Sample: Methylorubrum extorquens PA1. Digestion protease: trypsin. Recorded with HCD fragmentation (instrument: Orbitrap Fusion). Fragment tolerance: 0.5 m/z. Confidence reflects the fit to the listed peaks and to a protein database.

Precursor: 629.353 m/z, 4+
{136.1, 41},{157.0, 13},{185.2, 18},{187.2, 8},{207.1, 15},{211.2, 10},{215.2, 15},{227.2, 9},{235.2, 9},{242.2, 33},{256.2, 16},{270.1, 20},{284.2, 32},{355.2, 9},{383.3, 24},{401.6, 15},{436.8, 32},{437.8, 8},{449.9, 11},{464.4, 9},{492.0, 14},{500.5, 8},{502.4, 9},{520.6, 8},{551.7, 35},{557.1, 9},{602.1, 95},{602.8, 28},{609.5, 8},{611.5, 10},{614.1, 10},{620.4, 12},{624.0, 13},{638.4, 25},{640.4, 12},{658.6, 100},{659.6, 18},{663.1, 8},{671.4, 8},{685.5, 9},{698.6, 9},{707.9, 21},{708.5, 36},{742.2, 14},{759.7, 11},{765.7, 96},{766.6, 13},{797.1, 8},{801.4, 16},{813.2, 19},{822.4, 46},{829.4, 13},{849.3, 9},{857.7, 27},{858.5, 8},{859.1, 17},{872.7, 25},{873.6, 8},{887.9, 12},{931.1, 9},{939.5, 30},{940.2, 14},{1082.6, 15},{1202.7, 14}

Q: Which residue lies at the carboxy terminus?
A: The residue is arginine (R).

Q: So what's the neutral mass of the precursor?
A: Multiplying (m/z − 1.00728) by 4 gives a neutral mass of 2513.383 Da.

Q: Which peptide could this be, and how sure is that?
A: VGVPADVYAIDVLTTQIEQAKKR [0.99]

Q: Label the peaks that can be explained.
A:
502.4: y4
759.7: y6 +EQ
551.7: y9^2+ +TQI
1202.7: y10 +T
602.1: y10^2+
658.6: y11^2+ +L
765.7: y13^2+ +DV
857.7: y15^2+ +AI
939.5: y16^2+ +Y
256.2: b3 +VGV
638.4: b7
801.4: b8 +Y
620.4: b7-H2O
698.6: b14-H2O^2+
436.8: y7^2+ or b9^2+
707.9: y12^2+ or b14^2+
813.2: b16-H2O^2+ or y14-H2O^2+
822.4: y14^2+ or b16^2+
136.1: Imm-Y

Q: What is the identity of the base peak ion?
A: m/z 658.6: y11^2+, the last 11 residues (LTTQIEQAKKR), charge 2+.